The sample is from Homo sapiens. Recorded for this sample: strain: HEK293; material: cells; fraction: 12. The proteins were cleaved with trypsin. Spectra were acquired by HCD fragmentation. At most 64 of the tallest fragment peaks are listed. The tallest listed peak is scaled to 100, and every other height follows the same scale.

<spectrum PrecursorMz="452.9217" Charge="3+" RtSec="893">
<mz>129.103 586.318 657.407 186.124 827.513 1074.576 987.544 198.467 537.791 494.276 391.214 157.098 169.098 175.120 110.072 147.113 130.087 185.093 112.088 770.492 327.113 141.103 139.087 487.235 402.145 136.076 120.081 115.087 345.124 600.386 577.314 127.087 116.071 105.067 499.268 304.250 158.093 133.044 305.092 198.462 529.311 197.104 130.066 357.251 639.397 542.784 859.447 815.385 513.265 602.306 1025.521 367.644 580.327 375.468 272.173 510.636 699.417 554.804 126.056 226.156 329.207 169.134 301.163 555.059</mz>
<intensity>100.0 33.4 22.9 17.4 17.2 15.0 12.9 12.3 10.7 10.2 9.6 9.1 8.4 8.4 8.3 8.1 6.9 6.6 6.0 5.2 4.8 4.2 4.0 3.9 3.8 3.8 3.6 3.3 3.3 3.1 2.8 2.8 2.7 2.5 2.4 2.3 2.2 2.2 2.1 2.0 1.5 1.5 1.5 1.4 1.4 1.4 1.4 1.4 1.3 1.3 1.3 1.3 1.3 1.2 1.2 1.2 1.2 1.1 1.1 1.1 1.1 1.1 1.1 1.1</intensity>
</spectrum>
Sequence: GKPSC[Carbamidomethyl]GLGSRPIK
Confidence: very strong
PTMs: carbamidomethylation on C5; Precursor mass error: +6.6 ppm; Neutral mass: 1355.743 Da
Peak identities: immonium R-NH3 at 112.088, y1-H2O at 129.103, y1-NH3 at 130.087, immonium C(cam) at 133.044, y1 at 147.113, int(PS-CO) at 157.098, b2-NH3 at 169.098, int(PS) at 185.093, b2 at 186.124, int(KP) at 226.156, int(GSR) at 301.163, int(SC[Carbamidomethyl]G) at 305.092, int(PSC[Carbamidomethyl]-H2O) at 327.113, y6++ at 329.207, int(PSC[Carbamidomethyl]) at 345.124, y3 at 357.251, y11+++ at 391.214, int(PSC[Carbamidomethyl]G) at 402.145, y9++ at 494.276, y10++ at 537.791, y11-H2O++ at 577.314, y11++ at 586.318, y5 at 600.386, y6-H2O at 639.397, y6 at 657.407, y7 at 770.492, y8 at 827.513, y9 at 987.544, y10 at 1074.576